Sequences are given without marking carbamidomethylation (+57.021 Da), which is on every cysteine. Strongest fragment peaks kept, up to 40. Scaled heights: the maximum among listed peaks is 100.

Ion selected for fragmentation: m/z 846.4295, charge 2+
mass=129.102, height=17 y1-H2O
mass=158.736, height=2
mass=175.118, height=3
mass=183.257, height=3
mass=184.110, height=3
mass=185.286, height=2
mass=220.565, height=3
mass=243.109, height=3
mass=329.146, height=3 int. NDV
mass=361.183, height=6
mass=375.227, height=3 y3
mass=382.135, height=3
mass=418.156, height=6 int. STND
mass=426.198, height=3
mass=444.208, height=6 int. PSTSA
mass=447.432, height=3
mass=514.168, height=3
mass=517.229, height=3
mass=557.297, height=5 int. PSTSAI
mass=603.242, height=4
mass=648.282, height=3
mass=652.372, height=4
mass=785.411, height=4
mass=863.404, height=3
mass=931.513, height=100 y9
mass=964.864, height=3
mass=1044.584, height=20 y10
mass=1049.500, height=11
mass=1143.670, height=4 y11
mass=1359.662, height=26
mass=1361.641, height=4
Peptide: MSTNDVIPSTSAILDK
Confidence: fairly high
Elemental formula: C71H122N18O27S | Monoisotopic mass: 1690.8448 Da | Share of listed intensity explained: 61% | Bond coverage: 4 of 15 | Taxon: Trichoplusia ni | Precursor neutral mass: 1690.844 Da

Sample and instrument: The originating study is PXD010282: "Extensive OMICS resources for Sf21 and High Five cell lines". Organisms in this study: Spodoptera frugiperda and Trichoplusia ni. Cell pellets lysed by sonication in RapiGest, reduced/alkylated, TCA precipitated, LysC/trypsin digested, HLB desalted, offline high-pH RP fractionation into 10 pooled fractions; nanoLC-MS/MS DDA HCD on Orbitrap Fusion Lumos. Sample conditions: strain: High Five; material: cells; extract: tryptic peptides, high pH reversed-phase prefractionated; method: MaxQuant Andromeda peak list, HCD FTMS. Enzymatic digestion was performed using trypsin. The peak lists were processed by MaxQuant, which moves fragments of known charge to their 1+ m/z.